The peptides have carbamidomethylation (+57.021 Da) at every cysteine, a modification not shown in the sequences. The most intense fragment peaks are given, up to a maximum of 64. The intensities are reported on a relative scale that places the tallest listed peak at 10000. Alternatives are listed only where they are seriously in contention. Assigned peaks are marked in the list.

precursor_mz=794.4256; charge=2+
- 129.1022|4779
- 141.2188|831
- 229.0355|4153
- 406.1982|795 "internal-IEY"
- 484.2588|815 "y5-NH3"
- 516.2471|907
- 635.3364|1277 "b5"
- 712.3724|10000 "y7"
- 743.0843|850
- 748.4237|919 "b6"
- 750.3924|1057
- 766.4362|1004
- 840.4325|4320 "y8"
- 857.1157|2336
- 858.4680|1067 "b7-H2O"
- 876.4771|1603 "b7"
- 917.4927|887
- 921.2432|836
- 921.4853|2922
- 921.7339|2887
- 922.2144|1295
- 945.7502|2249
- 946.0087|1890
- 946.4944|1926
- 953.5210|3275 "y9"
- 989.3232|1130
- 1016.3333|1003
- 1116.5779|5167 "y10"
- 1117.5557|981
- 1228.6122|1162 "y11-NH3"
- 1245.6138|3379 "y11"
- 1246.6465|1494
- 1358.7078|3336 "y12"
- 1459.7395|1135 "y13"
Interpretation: KTIEYLQPNPASRA
Chance of being right: 99%
Calculated monoisotopic mass: 1586.8417 Da
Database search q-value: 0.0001
Protein's organism: Homo sapiens
Measured neutral mass: 1586.837 Da

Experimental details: Sample species: Homo sapiens. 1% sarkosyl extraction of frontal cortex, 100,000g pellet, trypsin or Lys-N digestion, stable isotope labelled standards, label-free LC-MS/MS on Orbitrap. Conditions of this sample: material: frontal cortex; clinical group: Alzheimer's disease. The digest was prepared with Lys-N. Acquired on Orbitrap Eclipse with HCD.